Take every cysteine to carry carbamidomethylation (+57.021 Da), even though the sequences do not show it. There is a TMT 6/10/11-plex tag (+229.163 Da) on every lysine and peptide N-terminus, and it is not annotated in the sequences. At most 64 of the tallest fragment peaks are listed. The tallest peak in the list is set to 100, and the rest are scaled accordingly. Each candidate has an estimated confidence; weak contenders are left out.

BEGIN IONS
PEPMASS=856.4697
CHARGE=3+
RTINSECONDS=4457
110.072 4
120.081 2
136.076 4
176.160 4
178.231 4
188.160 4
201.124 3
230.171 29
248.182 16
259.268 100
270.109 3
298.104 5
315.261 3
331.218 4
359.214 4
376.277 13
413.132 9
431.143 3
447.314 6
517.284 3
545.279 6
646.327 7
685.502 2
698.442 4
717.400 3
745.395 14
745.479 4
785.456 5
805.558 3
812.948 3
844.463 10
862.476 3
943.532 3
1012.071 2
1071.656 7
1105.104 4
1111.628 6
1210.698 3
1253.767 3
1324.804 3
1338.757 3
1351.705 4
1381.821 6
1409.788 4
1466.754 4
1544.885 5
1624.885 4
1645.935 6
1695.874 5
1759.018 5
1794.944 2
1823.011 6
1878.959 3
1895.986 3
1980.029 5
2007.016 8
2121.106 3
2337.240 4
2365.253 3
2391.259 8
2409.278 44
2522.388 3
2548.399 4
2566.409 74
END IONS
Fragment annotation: nothing assigned
Shortlist: not identified
Observed mass: 2566.387 Da

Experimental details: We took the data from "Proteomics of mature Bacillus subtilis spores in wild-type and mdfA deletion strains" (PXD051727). Biological source: Bacillus subtilis PY79. Digestion was done with trypsin. The data come from Orbitrap Fusion.